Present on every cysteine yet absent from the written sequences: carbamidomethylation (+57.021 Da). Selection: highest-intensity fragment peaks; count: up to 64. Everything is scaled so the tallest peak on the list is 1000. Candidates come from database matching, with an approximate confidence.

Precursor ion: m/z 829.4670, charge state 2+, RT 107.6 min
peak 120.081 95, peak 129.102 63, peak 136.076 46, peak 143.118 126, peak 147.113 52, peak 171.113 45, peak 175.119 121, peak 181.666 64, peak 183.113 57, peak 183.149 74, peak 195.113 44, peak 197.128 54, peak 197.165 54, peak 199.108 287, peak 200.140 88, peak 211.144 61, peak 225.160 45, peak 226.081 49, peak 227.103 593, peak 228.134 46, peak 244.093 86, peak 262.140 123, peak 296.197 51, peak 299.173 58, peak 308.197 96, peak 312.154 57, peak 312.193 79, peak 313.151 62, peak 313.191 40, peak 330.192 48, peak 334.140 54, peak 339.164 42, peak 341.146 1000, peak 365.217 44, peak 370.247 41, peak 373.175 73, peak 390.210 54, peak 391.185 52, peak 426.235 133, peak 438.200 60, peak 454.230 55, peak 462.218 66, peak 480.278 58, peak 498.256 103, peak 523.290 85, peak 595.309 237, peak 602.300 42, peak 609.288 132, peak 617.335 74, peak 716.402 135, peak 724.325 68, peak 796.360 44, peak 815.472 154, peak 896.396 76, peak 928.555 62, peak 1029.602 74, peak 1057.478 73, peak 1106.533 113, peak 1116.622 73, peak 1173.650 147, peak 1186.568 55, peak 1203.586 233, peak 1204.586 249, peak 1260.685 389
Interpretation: GLAGVSGSTLVVNLAGSR (confident)
Formula: C70H124N22O24 | Error: +2.1 ppm | Share of listed intensity explained: 22% | Protein's organism: Mycobacterium tuberculosis | Stretches of unproven order: G1-L2, A3-G4, N13-L14, A15-S17
Fragment annotation: 1260.685: y13, 815.472: y8, 1173.650: y12, 716.402: y7, 143.118: a2, 175.119: y1, 1029.602: y10, 617.335: y6, 1116.622: y11, 928.555: y9, 299.173: b4, 390.210: y4, 228.134: internal AGV, 171.113: b2

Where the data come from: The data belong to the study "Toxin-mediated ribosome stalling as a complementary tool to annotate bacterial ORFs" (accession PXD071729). Sample species: Mycobacterium tuberculosis H37Rv. The digest was prepared with trypsin. The instrument used was Orbitrap Eclipse.